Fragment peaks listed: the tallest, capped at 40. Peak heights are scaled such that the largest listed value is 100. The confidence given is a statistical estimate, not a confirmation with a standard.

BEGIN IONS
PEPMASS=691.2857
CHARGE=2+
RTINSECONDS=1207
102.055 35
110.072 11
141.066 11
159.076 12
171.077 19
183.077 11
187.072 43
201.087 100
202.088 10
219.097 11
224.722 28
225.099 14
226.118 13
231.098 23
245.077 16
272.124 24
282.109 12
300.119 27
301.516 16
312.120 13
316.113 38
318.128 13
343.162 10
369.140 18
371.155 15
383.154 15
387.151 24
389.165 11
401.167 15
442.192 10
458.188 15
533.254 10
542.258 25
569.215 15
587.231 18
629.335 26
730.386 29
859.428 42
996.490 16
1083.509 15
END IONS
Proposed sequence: ADEAEAASTESTEA
Confidence in the match: strong
Modifications: none | Calculated mass: 1380.5529 Da | Explained intensity: 50% | Bonds covered: 5 of 13 | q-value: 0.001 | Neutral mass: 1380.557 Da | Order taken from the database: A1-D2, E5-A6, A7-T12, E13-A14
Peak assignments: 219.097 = y2; 187.072 = b2; 316.113 = b3; 387.151 = b4; 587.231 = b6; 201.087 = y2-H2O; 389.165 = y4-H2O; 369.140 = b4-H2O; 569.215 = b6-H2O; 159.076 = a2; 272.124 = int(AEA); 300.119 = int(STE-H2O); 318.128 = int(STE); 343.162 = int(AEAA); 401.167 = int(EAEA); 102.055 = imm(E)

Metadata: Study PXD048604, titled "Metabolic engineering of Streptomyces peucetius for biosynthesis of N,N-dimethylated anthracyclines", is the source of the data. The biological material was derived from Streptomyces peucetius subsp. caesius. Protease used: trypsin. Note that the data were acquired on Q Exactive HF with HCD fragmentation.